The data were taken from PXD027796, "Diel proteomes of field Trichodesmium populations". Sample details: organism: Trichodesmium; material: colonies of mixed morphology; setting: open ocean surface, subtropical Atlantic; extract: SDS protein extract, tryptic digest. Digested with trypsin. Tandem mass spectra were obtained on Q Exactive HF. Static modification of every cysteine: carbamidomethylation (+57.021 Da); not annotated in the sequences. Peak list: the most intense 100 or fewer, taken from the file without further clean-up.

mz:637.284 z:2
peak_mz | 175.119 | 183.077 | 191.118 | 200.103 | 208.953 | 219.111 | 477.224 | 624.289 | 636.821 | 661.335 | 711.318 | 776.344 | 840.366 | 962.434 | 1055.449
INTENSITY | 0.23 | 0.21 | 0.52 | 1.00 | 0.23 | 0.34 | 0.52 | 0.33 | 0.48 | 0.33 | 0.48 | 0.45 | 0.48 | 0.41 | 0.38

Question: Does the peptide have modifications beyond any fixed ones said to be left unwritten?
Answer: Modifications to report: none.

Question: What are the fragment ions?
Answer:
m/z 175.119: y1 +R
m/z 477.224: y4 +GMN
m/z 624.289: y5 +F
m/z 711.318: y6 +S
m/z 840.366: y7 +E
m/z 1055.449: y9 +SQ
m/z 219.111: b2 +FA
m/z 191.118: a2

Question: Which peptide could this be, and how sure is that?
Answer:
#1 FASQESFGMNR (prob. 0.99)

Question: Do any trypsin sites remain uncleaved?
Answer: Zero missed sites.